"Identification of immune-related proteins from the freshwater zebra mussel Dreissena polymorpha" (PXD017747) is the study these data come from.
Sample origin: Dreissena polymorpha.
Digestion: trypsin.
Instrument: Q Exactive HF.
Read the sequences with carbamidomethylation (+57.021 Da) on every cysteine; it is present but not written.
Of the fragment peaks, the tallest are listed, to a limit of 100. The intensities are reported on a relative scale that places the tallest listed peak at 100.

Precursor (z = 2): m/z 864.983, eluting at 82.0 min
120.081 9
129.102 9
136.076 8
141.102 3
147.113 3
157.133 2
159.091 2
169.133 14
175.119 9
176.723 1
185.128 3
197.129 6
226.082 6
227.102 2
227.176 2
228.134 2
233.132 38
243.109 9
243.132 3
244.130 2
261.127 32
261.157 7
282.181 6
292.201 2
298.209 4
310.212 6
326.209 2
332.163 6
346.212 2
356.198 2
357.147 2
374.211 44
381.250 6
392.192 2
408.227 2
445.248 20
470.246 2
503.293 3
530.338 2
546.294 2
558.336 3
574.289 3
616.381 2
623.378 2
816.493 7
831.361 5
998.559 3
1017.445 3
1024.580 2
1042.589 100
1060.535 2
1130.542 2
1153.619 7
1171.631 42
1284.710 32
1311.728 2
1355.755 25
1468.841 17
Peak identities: 157.13 [int. LA-CO]; 175.12 [y1]; 185.13 [int. LA]; 197.13 [b2-CH4SO]; 227.10 [int. EP]; 227.18 [int. IL]; 228.13 [int. GGL]; 233.13 [a2]; 243.13 [int. LE]; 261.13 [b2]; 310.21 [b3-CH4SO]; 346.21 [a3]; 356.20 [b3-H2O]; 374.21 [b3]; 381.25 [b4-CH4SO]; 445.25 [b4]; 503.29 [y5]; 530.34 [a5]; 558.34 [b5]; 616.38 [y6]; 623.38 [b6-CH4SO]; 816.49 [y8]; 1024.58 [y10-H2O]; 1042.59 [y10]; 1153.62 [y11-H2O]; 1171.63 [y11]; 1284.71 [y12]; 1355.76 [y13]; 1468.84 [y14]
Peptide call: M(+15.99)ILALEPETVLTGGLR
Confidence: 0.99
Formula: C76H133N19O24S; Calculated mass: 1727.9492 Da; Precursor neutral mass: 1727.951 Da